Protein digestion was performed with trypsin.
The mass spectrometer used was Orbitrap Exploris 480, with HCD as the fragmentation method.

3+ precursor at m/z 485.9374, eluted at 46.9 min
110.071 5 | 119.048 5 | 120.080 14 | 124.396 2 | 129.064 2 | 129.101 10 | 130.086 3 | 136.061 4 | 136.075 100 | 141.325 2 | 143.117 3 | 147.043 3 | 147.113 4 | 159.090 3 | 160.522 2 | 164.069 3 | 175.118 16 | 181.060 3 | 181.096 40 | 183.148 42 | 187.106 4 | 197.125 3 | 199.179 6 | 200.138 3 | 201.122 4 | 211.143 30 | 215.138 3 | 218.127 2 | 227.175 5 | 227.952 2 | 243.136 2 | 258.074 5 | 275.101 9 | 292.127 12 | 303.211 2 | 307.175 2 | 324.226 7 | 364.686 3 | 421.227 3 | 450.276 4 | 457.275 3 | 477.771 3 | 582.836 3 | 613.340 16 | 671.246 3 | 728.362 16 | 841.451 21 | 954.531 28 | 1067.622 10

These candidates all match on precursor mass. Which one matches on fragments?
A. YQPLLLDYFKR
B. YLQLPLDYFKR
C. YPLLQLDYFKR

Choice A, YQPLLLDYFKR.

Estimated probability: 0.99
Interpreted peaks:
m/z 175.118: y1
m/z 303.211: y2
m/z 450.276: y3
m/z 613.340: y4
m/z 307.175: y4++
m/z 728.362: y5
m/z 364.686: y5++
m/z 841.451: y6
m/z 421.227: y6++
m/z 954.531: y7
m/z 477.771: y7++
m/z 1067.622: y8
m/z 582.836: y9++
m/z 292.127: b2
m/z 275.101: b2-NH3
m/z 183.148: int PL-CO
m/z 199.179: int LL-CO
m/z 211.143: int PL
m/z 227.175: int LL
m/z 324.226: int PLL
m/z 120.080: imm F
m/z 136.075: imm Y